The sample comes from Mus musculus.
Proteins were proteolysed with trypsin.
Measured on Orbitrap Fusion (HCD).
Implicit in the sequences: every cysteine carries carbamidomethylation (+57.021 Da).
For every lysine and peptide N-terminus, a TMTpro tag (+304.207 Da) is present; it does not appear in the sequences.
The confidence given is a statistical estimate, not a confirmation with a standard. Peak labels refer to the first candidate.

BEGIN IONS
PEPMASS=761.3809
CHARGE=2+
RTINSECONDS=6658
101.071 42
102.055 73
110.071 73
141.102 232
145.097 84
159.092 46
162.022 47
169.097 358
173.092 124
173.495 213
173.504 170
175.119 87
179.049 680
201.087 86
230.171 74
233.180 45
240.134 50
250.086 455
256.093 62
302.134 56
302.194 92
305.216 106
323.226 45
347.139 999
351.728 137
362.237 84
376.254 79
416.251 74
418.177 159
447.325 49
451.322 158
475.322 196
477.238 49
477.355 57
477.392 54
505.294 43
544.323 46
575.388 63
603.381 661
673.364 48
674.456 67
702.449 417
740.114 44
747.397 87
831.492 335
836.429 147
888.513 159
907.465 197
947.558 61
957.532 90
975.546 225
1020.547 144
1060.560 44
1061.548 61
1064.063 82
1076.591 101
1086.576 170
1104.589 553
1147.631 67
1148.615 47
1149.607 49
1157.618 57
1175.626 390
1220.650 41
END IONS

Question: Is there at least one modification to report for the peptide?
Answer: No modification to report.

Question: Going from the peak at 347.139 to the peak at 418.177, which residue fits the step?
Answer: Spacing 71.038 -> alanine (A), residue mass 71.037.

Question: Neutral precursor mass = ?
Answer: Neutral mass: 1520.747 Da; formula: (m/z − 1.00728) × 2.

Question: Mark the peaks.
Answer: 179.049 (y1) | 250.086 (y2) | 347.139 (y3) | 418.177 (y4) | 362.237 (b1) | 475.322 (b2) | 603.381 (b3) | 702.449 (b4) | 831.492 (b5) | 888.513 (b6) | 975.546 (b7) | 1104.589 (b8) | 1175.626 (b9) | 957.532 (b7-18) | 1086.576 (b8-18) | 1157.618 (b9-18) | 447.325 (a2) | 575.388 (a3) | 674.456 (a4) | 1076.591 (a8) | 1147.631 (a9) | 141.102 (int(AP-28)) | 169.097 (int(AP)) | 173.092 (int(EA-28)) | 201.087 (int(EA)) | 240.134 (int(APA)) | 101.071 (imm(Q)) | 102.055 (imm(E)) | 305.216 (intact tag)

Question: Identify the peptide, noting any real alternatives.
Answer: GLQVEGSEAPAC 0.99

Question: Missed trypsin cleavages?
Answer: Missed sites: 0.